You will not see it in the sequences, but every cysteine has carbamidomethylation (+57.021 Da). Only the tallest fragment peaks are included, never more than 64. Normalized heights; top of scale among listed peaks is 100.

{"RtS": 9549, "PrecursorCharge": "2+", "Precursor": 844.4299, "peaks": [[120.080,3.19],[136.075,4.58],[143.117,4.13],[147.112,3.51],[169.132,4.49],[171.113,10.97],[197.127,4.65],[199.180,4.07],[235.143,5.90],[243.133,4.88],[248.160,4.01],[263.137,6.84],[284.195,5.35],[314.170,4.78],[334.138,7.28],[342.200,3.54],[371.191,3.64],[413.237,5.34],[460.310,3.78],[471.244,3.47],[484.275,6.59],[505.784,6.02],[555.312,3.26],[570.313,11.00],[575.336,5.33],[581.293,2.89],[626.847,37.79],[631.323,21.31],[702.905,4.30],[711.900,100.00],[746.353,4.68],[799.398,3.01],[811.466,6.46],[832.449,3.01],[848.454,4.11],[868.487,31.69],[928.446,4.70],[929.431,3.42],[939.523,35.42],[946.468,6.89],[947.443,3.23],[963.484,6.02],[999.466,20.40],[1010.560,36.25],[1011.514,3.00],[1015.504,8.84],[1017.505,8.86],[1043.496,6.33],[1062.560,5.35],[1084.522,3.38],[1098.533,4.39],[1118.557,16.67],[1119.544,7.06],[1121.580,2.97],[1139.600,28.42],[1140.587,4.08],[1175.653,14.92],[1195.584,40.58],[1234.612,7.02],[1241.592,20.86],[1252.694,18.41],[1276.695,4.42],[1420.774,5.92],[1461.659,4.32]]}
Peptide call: LLDEVTASLDPEMVR (more likely than not)
Observed mass: 1686.845 Da
Ion assignments:
m/z 199.180: a2+
m/z 342.200: b3+
m/z 471.244: b4+
m/z 570.313: b5+
m/z 631.323: y5+
m/z 746.353: y6+
m/z 928.446: y8-H2O+
m/z 929.431: y8-NH3+
m/z 946.468: y8+
m/z 1017.505: y9+
m/z 1118.557: y10+

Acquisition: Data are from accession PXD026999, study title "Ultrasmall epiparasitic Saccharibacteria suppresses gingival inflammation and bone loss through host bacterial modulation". The sample originates from Schaalia odontolytica. Recorded for this sample: material: cell wall; medium: brain heart infusion (BHI) broth; time: 24 h growth; extract: mutanolysin-released cell wall proteins. Enzyme used for proteolysis: trypsin. Which instrument? Orbitrap Fusion.